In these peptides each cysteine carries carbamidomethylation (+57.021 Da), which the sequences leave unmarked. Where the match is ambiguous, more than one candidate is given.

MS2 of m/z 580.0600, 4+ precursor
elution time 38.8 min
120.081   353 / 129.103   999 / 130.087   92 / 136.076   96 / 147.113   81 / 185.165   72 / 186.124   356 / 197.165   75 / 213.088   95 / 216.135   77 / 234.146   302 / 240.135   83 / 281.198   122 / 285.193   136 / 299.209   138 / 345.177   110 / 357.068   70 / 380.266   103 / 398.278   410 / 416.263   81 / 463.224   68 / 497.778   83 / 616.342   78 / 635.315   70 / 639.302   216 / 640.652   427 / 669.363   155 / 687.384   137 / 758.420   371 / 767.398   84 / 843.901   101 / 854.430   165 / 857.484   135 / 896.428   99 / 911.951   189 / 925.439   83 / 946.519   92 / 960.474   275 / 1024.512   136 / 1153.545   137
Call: VGKIPDEEVRQAVEKFEESK
Confidence: 90%
Mods: none; Molecular formula: C101H165N27O35; Theoretical neutral mass: 2316.1961 Da; Backbone bonds with an ion: 8 of 19; Source protein: Endophilin-A3 (SH3GL3, Q99963); Protein's organism: Homo sapiens; Observed mass: 2316.211 Da; Order not fixed by the main ion series: V1-K3, E7-E14, F16-E18
Matched peaks:
120.081,imm F
129.103,a2
130.087,y1-NH3
147.113,y1
186.124,internal-GK
213.088,internal-PD
216.135,y2-H2O
234.146,y2
285.193,b3
299.209,internal-GKI
345.177,y3-H2O
380.266,b4-H2O
398.278,b4
639.302,y5
640.652,y16(3+)
767.398,y6
854.430,y14(2+)
911.951,y15(2+)
960.474,y16(2+)

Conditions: The sample under study is from Homo sapiens. Protease used: trypsin. Fragmentation: HCD.